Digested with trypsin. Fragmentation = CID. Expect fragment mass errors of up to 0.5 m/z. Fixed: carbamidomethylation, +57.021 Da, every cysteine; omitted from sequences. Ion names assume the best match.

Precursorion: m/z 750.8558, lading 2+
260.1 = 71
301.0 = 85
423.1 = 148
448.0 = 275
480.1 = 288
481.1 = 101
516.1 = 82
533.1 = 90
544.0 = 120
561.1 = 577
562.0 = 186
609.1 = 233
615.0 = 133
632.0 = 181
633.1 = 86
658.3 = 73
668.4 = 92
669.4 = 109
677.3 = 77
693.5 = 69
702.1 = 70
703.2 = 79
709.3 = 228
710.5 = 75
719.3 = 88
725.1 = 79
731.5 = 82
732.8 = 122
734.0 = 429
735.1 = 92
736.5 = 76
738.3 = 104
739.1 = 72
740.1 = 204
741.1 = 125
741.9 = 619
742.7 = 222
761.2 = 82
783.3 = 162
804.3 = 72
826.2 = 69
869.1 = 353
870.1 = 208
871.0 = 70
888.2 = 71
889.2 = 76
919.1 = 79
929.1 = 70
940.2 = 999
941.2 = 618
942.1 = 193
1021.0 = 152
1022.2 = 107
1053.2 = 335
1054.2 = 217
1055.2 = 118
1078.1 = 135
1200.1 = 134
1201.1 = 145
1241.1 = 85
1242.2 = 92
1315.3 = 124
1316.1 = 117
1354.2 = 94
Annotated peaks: 260.1 y2, 423.1 y3, 480.1 y4, 609.1 y5, 740.1 y6, 869.1 y7, 940.2 y8, 1053.2 y9, 1315.3 y11, 658.3 y11++, 693.5 y12++, 448.0 b4, 561.1 b5, 632.0 b6, 761.2 b7, 1078.1 b10, 544.0 b5-NH3, 615.0 b6-NH3, 533.1 a5, 741.9 precursor-H2O++, 481.1 y4 13C, 562.0 b5 13C, 633.1 b6 13C, 741.1 y6 13C, 870.1 y7 13C, 941.2 y8 13C, 1054.2 y9 13C, 1316.1 y11 13C
Interpretation: NADFIAEMEGYLK 0.99
Mods: none
Precursor mass error: +0.3 ppm
Explained intensity: 63%
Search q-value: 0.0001
Neutral mass: 1499.697 Da
Residues whose order the peaks leave open: D3-F4, L12-K13